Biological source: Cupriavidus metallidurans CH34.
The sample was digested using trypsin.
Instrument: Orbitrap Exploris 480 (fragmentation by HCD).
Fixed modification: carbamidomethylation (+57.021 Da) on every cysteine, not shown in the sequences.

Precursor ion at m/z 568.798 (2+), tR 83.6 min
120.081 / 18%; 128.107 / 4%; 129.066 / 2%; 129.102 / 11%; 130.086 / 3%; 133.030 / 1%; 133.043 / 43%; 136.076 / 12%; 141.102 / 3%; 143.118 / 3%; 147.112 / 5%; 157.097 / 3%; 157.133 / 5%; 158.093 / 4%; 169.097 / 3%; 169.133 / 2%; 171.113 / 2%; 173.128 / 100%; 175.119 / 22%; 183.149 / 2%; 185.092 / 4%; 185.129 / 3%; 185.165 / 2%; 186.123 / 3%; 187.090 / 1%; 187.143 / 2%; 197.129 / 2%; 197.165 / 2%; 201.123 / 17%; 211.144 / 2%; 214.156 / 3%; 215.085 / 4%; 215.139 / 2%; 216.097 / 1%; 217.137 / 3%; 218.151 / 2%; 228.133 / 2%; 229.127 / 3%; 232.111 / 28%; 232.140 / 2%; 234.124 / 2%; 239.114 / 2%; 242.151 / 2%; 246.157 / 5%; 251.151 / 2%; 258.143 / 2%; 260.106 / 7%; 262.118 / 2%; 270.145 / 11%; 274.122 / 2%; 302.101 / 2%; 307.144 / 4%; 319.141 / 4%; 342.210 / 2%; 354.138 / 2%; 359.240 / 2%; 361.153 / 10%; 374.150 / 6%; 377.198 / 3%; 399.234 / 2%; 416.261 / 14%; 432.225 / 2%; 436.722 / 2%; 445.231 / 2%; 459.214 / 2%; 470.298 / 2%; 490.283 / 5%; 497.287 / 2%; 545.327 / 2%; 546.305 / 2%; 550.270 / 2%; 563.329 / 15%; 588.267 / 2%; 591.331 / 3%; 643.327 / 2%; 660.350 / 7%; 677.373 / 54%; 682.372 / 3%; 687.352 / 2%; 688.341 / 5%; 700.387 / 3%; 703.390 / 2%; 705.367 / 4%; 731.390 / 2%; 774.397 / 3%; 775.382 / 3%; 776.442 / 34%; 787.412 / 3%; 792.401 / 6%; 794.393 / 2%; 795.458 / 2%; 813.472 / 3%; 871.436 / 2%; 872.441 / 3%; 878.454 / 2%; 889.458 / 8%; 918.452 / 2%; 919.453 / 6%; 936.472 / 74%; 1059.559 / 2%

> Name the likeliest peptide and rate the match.
1. SICVNFGLAR (high, 99%)

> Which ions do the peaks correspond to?
173.13 a2
936.47 y8
677.37 y6
133.04 C(cam) immonium
776.44 y7
232.11 CV-CO internal
175.12 y1
120.08 F immonium
201.12 b2
563.33 y5
416.26 y4
361.15 b3
660.35 y6-NH3
260.11 CV internal
374.15 CVN internal
919.45 y8-NH3
157.13 LA-CO internal
246.16 y2
319.14 NFG internal
158.09 y1-NH3
229.13 y2-NH3
185.13 LA internal
143.12 GL-CO internal
342.21 y3-NH3
242.15 GLA internal
274.12 IC internal
234.12 NF-CO internal
546.31 y5-NH3
171.11 GL internal
359.24 y3
262.12 NF internal
399.23 y4-NH3
432.23 NFGL internal
Probable co-eluting peptide: KLLDETLPSNTLMAR/3 at m/z 567.98, with y3 377.20, b4 470.30, y4 490.28, y5 591.33, b6 700.39, y6 705.37, y7 792.40, b7 813.47, y8 889.46